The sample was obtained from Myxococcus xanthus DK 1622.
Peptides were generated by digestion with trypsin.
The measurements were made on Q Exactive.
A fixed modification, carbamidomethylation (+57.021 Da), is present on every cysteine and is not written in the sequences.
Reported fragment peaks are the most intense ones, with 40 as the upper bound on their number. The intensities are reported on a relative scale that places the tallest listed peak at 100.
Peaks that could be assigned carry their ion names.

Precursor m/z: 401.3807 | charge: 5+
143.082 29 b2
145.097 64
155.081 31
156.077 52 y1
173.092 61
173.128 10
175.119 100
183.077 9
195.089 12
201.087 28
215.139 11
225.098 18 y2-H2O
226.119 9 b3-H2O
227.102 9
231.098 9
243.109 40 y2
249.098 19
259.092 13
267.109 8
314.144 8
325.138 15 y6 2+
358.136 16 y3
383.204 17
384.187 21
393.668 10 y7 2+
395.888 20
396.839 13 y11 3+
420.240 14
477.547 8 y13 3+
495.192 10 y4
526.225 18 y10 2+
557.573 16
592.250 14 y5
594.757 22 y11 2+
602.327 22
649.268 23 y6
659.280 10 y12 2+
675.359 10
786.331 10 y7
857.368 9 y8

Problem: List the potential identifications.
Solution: AATAEELEHGHAHGPHDSH [99%]